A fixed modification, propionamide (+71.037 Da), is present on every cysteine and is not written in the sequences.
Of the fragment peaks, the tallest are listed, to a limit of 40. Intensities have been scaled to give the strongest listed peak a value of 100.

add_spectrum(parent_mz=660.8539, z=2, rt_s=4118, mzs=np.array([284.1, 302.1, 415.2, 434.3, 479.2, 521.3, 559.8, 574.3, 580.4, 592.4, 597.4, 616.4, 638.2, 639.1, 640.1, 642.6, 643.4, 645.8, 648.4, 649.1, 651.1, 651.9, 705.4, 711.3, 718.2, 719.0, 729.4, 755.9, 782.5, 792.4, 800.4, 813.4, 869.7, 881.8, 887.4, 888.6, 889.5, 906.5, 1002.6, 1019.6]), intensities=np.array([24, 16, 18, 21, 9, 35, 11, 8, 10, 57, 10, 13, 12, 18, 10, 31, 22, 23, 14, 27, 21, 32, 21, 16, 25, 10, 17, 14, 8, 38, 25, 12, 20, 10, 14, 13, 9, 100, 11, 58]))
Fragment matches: 284.1 [b3-H2O]; 302.1 [b3]; 415.2 [b4]; 434.3 [y4]; 521.3 [y5]; 559.8 [y11++]; 574.3 [y6-H2O]; 592.4 [y6]; 616.4 [b6]; 651.9 [parent-H2O++]; 705.4 [y7]; 711.3 [b7-H2O]; 729.4 [b7]; 782.5 [b8-H2O]; 792.4 [y8]; 800.4 [b8]; 887.4 [b9]; 906.5 [y9]; 1019.6 [y10]
Assignment: DSVINSIASSLSK (prob. 0.99)
Molecular formula: C55H97N15O22
Calculated mass: 1319.6933 Da
Error: -0.0 ppm
Cleavages seen: 8 of 12
Source protein: N-acetylmuramoyl-L-alanine amidase,autolysin cwp6 (cwp6, Q183L9)
Protein positions: 461-473
Protein's organism: Clostridioides difficile
Observed mass: 1319.693 Da
Residues the ladder does not order: D1-S2, S10-K13

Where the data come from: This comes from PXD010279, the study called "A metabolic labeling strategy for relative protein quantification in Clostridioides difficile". Material from Clostridioides difficile 630 was analysed. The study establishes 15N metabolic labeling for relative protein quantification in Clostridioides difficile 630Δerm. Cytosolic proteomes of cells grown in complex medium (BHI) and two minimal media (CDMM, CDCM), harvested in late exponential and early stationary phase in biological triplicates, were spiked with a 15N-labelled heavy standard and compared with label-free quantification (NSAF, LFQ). Sample details: strain: 630Δerm; material: cells; extract: cytosolic protein fraction; medium: brain heart infusion (BHI) complex medium; time: late exponential phase; internal standard: 15N-labelled cells grown on 15N-CDCM. Peptides were generated by digestion with trypsin. Instrument: LTQ Orbitrap Velos (fragmentation by CID). Fragment tolerance: 0.5 m/z.